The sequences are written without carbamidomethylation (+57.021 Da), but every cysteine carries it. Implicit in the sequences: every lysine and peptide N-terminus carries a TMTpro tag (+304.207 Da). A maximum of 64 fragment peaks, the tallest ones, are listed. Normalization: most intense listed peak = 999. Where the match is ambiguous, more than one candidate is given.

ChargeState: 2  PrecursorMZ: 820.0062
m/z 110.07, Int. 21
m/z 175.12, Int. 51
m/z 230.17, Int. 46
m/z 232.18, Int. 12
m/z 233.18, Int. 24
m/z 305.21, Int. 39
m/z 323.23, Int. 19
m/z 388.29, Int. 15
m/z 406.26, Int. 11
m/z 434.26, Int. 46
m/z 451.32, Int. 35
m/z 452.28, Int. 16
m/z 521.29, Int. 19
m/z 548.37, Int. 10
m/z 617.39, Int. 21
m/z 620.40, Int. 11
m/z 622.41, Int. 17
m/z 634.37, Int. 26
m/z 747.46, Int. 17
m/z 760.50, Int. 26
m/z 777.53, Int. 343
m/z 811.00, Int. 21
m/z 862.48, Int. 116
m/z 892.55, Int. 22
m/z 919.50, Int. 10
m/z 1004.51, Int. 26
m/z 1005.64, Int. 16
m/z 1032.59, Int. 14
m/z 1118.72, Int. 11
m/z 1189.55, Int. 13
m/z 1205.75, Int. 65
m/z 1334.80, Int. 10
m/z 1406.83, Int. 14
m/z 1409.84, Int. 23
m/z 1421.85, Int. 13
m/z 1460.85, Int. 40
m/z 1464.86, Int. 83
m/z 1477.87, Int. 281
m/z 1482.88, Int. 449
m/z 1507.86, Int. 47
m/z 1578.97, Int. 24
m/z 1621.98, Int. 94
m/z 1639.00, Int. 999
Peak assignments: 175.12 is y1; 777.53 is y4; 892.55 is y5; 1005.64 is y6; 1118.72 is y7; 1205.75 is y8; 434.26 is b1; 521.29 is b2; 634.37 is b3; 747.46 is b4; 862.48 is b5; 919.50 is b6; 1032.59 is b7; 760.50 is y4-NH3; 406.26 is a1; 811.00 is precursor-H2O^2; 1639.00 is precursor; 305.21 is cleaved tag
Suggested sequence: ESLIDGIKR
Certainty: fairly high, 85%
Other candidates: ESILDGLKR (very low, 15%)
Mods: only the fixed ones
Elemental formula: C60[13C]14H129N15[15N]4O21
Theoretical neutral mass: 1637.9962 Da
Mass error: +1.0 ppm
Intensity explained: 58%
Cleavages seen: 8 of 8
Measured neutral mass: 1637.998 Da
Residues whose order the peaks leave open: none

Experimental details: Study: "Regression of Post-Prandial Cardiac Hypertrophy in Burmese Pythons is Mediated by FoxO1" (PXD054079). Source species: Python bivittatus. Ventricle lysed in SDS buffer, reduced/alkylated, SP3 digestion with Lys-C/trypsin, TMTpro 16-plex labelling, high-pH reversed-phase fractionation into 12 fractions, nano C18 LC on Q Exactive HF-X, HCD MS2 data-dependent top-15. Proteins were proteolysed with trypsin. Acquisition instrument: Q Exactive HF-X. The software merged each recognised isotope cluster into one peak at charge 1.